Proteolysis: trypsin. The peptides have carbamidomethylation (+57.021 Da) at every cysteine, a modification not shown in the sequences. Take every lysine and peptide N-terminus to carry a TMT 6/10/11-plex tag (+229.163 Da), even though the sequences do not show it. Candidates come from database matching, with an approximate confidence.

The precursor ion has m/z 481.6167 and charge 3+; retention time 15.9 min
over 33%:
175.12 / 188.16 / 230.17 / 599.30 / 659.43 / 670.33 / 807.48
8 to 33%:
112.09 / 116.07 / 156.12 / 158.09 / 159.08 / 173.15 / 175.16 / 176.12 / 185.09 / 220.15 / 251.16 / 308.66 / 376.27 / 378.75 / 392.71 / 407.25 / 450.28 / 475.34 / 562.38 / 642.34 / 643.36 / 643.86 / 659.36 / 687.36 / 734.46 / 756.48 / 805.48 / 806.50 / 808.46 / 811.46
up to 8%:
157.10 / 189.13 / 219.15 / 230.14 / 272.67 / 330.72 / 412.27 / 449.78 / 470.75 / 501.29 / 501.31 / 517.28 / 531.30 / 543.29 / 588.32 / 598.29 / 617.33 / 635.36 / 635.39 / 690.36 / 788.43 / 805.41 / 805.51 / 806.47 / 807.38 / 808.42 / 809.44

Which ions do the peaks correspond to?
y1 +K (376.27), y2 +V (475.34), y3 +S (562.38), y4 +P (659.43), y5 +P (756.48), y5²⁺ (378.75), b2 +DR (501.29), b2²⁺ (251.16), b3²⁺ +D (308.66), b4 +A (687.36), b5²⁺ +P (392.71), b3-NH3 (599.30), b4-NH3 (670.33), a3 (588.32), a4 (659.36), immonium R-NH3 (112.09), whole tag (230.17)

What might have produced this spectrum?
1. DRDAPPSVK (0.99)

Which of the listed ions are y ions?
y1, y2, y3, y4 and y5.

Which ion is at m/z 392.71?
The peak at m/z 392.71 belongs to b5²⁺, i.e. the first 5 residues (DRDAP), charge 2+.